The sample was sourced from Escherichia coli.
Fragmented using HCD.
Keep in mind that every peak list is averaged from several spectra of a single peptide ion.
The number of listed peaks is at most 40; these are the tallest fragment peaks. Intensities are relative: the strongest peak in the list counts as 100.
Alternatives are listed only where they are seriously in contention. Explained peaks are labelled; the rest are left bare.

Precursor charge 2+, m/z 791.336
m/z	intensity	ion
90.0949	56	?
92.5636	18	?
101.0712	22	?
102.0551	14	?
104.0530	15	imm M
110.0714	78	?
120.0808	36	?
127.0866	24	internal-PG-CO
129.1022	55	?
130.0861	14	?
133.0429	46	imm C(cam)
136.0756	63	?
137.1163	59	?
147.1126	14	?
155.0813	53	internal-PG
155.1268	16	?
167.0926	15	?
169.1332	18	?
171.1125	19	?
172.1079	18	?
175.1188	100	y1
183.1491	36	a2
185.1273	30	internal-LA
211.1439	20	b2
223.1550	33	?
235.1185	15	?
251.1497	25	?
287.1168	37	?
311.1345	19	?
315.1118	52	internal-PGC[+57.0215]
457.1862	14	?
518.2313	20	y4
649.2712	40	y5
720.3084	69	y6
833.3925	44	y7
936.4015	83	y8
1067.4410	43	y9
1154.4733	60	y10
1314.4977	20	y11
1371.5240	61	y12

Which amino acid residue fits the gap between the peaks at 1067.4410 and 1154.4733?
Gap: 87.0323 | Match: serine (S) | Residue mass: 87.0320

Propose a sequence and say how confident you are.
LPGC[+57.0215]SMCLAMNNDR, very strong